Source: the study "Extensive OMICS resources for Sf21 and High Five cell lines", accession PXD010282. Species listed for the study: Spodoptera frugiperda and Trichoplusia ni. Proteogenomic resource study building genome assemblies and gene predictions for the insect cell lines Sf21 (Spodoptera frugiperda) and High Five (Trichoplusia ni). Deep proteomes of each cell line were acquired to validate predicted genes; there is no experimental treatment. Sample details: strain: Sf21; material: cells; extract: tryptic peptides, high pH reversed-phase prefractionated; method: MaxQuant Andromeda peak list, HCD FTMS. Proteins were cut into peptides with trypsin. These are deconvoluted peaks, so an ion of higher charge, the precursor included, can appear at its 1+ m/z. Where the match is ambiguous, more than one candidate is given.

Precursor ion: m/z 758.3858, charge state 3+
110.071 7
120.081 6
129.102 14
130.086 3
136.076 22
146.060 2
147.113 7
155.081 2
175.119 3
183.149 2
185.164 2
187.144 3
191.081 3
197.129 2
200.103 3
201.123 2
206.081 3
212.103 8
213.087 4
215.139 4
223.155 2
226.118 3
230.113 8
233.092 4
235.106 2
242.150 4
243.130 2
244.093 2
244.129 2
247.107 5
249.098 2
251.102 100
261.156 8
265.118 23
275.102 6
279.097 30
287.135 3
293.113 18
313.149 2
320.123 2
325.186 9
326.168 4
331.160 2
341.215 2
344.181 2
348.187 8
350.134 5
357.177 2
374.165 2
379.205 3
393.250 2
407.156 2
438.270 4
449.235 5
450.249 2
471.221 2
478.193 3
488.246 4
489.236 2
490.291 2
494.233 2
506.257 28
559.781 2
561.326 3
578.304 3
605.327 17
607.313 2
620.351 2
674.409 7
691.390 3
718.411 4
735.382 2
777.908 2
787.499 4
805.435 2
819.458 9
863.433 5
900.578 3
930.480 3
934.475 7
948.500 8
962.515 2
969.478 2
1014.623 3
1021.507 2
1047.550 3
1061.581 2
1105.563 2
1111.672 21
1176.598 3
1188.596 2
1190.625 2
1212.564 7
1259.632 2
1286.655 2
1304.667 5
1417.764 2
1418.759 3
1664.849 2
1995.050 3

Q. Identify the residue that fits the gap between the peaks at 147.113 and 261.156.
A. The residue mass of asparagine (N) is 114.043, which matches the gap of 114.043.

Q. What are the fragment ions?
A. 110.071: imm H, 129.102: y1-H2O, 130.086: y1-NH3, 136.076: imm Y, 147.113: y1, 187.144: int TL-CO, 197.129: int TL-H2O, 200.103: int AGA, 215.139: int TL, 235.106: int YA, 242.150: int LQ, 244.093: int NE, 244.129: y2-NH3, 251.102: a2, 261.156: y2, 279.097: b2, 331.160: y3-NH3, 344.181: int LET, 348.187: y3, 350.134: b3, 357.177: int LNE, 379.205: int LQH, 407.156: b4, 449.235: y4, 450.249: int ALQH, 478.193: b5, 488.246: y5-H2O, 494.233: int HLNE, 506.257: y5, 605.327: y6, 718.411: y7, 777.908: y14²⁺, 819.458: y8, 930.480: y9-H2O, 948.500: y9, 962.515: y18²⁺, 969.478: b9, 1061.581: y10, 1190.625: y11, 1212.564: b11, 1286.655: y12-H2O, 1304.667: y12, 1417.764: y13, 1418.759: y13 M+1, 1664.849: y15-H2O, 1995.050: y19

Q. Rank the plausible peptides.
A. DYAGALQHLNELETLVGTSNK - high

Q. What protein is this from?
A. CCR4-NOT transcription complex subunit 10 (SFRICE_002970, A0A2H1V803, Spodoptera frugiperda), residues 20 to 40 (not unique: other genes encoding it, 1).